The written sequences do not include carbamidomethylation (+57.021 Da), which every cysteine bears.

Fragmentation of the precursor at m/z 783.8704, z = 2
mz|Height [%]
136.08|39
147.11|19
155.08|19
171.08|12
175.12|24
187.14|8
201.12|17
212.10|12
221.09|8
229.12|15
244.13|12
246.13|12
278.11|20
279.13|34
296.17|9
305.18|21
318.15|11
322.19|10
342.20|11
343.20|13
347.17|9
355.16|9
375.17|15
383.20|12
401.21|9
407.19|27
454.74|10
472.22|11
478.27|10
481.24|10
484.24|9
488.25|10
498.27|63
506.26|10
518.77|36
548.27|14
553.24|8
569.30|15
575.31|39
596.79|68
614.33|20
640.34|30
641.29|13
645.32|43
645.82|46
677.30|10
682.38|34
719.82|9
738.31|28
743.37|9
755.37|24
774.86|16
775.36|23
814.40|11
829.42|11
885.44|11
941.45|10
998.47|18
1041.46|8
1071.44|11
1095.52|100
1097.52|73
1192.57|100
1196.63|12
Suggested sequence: YGGPPPGWDAAPPER (confidence 99%)
Modified residues: none
Chemical formula: C72H99N19O21
Calculated monoisotopic mass: 1565.7263 Da
Backbone bonds with an ion: 12 of 14
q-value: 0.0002
Taxon: Homo sapiens
Observed mass: 1565.726 Da
Order taken from the database: Y1-G2, P13-E14
Annotation: 136.08 imm(Y) | 155.08 int. GP | 175.12 y1 | 212.10 int. GGP | 221.09 b2 | 278.11 b3 | 347.17 a4 | 355.16 int. DAAP | 375.17 b4 | 383.20 y3-H2O | 401.21 y3 | 472.22 b5 | 481.24 y4-NH3 | 498.27 y4 | 548.27 y10(2+) | 553.24 int. PPGWD | 569.30 y5 | 596.79 y11(2+) | 640.34 y6 | 645.32 y12(2+) | 645.82 y12(2+)+i | 755.37 y7 | 774.86 parent-H2O(2+) | 775.36 parent-NH3(2+) | 941.45 y8 | 998.47 y9 | 1095.52 y10 | 1192.57 y11

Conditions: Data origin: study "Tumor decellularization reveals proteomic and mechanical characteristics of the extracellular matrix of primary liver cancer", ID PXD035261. The sample is from Homo sapiens. The proteins were cleaved with trypsin. Instrument: Orbitrap Fusion Lumos (fragmentation by HCD).